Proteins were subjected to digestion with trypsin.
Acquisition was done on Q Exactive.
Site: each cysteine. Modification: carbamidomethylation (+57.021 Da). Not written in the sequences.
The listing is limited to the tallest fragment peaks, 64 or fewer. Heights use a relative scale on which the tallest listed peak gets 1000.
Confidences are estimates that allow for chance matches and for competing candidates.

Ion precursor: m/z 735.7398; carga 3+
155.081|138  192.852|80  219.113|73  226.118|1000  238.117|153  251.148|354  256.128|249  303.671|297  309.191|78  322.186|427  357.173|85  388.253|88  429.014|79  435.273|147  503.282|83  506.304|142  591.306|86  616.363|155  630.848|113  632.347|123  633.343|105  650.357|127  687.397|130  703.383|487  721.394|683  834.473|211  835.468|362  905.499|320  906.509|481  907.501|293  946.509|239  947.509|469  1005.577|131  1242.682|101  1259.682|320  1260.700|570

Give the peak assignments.
y(3) = 388.25; y(4) = 503.28; y(5) = 616.36; y(6) = 687.40; y(7) = 834.47; y(8) = 905.50; y(12) = 1259.68; b(2) = 251.15; b(3) = 322.19; b(4) = 435.27; b(5) = 506.30; b(7) = 650.36; b(8) = 721.39; b(10) = 946.51; y(12)-NH3 = 1242.68; b(7)-H2O = 632.35; b(8)-H2O = 703.38; int. PG = 155.08; int. AF = 219.11; int. PQ = 226.12; int. SAP-H2O = 238.12; int. SAP = 256.13; int. LDQ = 357.17

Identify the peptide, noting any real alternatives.
1. IHALAGSAPQPGTVAFALDQLK - very high, 99%

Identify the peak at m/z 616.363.
For m/z 616.363, the assignment is y(5): the last 5 residues (LDQLK), charge 1+.

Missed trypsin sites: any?
Missed cleavages: none.

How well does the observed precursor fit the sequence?
The m/z calculates to 735.7391, so the error is +1.0 ppm.